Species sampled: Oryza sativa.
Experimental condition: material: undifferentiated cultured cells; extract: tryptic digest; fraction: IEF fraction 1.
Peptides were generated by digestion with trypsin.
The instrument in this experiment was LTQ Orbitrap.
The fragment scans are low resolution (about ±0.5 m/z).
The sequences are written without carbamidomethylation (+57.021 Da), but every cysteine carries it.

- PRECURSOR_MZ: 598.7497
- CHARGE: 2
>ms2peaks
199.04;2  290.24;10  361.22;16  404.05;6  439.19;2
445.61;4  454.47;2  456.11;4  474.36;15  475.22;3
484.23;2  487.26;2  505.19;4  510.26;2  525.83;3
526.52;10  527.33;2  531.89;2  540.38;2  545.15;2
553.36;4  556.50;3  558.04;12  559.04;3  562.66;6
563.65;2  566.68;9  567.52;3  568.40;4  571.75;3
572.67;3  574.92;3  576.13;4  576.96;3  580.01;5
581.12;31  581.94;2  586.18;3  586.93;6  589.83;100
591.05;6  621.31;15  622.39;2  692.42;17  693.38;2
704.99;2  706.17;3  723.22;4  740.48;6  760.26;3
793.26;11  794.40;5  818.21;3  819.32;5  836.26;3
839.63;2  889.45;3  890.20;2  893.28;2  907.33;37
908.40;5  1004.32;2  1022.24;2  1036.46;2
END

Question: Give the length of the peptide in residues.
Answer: The peptide has 10 residues.

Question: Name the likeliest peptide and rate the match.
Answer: CENTAM(+15.99)LGER
Match probability: 0.99

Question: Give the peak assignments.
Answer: 589.83 -> p-H2O++ | 907.33 -> y8 | 692.42 -> y6 | 361.22 -> y3 | 621.31 -> y5 | 474.36 -> y4 | 558.04 -> b5-H2O | 793.26 -> y7 | 290.24 -> b2 | 404.05 -> b3 | 794.40 -> y7 isotope | 819.32 -> b7-NH3 | 908.40 -> y8 isotope | 505.19 -> b4 | 723.22 -> b6 | 576.13 -> b5 | 475.22 -> y4 isotope | 836.26 -> b7 | 706.17 -> b6-NH3 | 889.45 -> y8-H2O | 818.21 -> b7-H2O | 559.04 -> b5-H2O isotope | 1004.32 -> b9-H2O | 693.38 -> y6 isotope | 622.39 -> y5 isotope